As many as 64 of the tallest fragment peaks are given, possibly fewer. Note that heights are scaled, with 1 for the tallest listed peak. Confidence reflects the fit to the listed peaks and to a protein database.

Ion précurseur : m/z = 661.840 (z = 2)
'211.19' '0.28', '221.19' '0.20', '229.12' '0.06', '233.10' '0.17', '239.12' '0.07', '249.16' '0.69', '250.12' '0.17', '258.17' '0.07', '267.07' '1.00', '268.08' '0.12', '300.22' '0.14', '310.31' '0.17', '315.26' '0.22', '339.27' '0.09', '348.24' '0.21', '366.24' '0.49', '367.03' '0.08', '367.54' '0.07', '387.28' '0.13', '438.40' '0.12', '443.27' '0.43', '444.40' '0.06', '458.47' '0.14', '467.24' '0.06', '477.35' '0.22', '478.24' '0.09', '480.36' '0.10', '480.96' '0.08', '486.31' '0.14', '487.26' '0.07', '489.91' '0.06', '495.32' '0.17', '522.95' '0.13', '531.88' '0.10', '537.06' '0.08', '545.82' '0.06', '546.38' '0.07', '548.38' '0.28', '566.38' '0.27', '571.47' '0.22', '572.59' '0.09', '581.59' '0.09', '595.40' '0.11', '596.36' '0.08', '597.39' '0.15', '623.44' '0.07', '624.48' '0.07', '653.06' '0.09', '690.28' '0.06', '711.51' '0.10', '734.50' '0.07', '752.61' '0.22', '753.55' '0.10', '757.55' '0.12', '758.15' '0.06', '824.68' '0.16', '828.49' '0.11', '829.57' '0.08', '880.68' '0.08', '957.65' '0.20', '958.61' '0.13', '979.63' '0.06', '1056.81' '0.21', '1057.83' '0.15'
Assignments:
m/z 233.10: y2
m/z 443.27: y4
m/z 571.47: y5
m/z 757.55: y6
m/z 828.49: y7
m/z 957.65: y8
m/z 1056.81: y9
m/z 597.39: y10++
m/z 267.07: b2
m/z 366.24: b3
m/z 495.32: b4
m/z 566.38: b5
m/z 752.61: b6
m/z 880.68: b7
m/z 249.16: b2-H2O
m/z 348.24: b3-H2O
m/z 477.35: b4-H2O
m/z 548.38: b5-H2O
m/z 734.50: b6-H2O
m/z 239.12: a2
m/z 467.24: a4
m/z 653.06: precursor-H2O++
m/z 444.40: y4 iso1
m/z 478.24: b4-H2O iso1
m/z 572.59: y5 iso1
m/z 753.55: b6 iso1
m/z 958.61: y8 iso1
m/z 1057.83: y9 iso1
Candidate sequences:
1) EHVEAWKPIVD: very strong
Calculated mass: 1321.6667 Da
Bond coverage: 8 of 10
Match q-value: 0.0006
Precursor neutral mass: 1321.665 Da
Peptide ends: one end was not made by the enzyme

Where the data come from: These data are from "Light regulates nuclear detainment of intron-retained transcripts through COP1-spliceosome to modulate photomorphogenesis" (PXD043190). Organism(s): Arabidopsis thaliana. Sample details: genotype: DCS4 overexpression (Flag tag); treatment: immunoprecipitation bait DCS4 (Flag tag). The digest was prepared with trypsin. MS instrument: Orbitrap Fusion | fragmentation: HCD. Fragment tolerance: 0.5 m/z.